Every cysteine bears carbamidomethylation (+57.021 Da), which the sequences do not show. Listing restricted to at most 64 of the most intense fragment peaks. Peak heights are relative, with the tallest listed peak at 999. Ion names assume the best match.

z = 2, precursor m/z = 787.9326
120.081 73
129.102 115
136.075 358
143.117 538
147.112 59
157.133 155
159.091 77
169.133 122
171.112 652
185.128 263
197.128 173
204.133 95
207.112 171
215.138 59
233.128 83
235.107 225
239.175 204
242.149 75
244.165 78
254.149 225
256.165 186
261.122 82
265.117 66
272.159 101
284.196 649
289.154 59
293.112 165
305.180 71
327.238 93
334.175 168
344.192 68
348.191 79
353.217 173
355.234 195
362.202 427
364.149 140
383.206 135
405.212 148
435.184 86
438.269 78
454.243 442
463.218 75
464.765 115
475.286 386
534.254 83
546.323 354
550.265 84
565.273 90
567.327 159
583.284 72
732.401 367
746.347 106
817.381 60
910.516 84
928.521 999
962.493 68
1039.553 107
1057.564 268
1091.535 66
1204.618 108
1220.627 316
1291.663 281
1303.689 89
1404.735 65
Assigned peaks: y1-H2O 129.102; Y immonium 136.075; a2 143.117; y1 147.112; int(AI-CO) 157.133; W immonium 159.091; int(PV-CO) 169.133; b2 171.112; int(AI) 185.128; int(PV) 197.128; y2 204.133; int(AY-CO) 207.112; int(AY) 235.107; int(AIG) 242.149; int(IGT-H2O) 254.149; int(AIA) 256.165; int(YE-CO) 265.117; int(IGT) 272.159; b3 284.196; int(YE) 293.112; y3 305.180; a4 327.238; y4-H2O 344.192; int(IAY) 348.191; b4 355.234; y4 362.202; int(AYE) 364.149; int(PVW) 383.206; int(PVWA) 454.243; y9 2+ 464.765; y5 475.286; y6 546.323; int(PVWAI) 567.327; y7 732.401; y9-H2O 910.516; y9 928.521; y10-H2O 1039.553; y10 1057.564; y11 1220.627; y12 1291.663; y13 1404.735
Candidate sequences:
1. VAIAYEPVWAIGTGK	0.99
Modified residues: none
Formula: C75H115N17O20
Error: +0.1 ppm
Explained intensity: 81%
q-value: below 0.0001
Observed mass: 1573.851 Da
Residues whose order the peaks leave open: V1-A2, P7-V8

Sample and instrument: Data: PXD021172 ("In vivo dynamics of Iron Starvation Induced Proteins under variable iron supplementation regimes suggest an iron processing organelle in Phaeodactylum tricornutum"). The sample was obtained from Phaeodactylum tricornutum. Sample details: material: cells. Proteins were cut into peptides with trypsin. Instrument: Q Exactive Plus.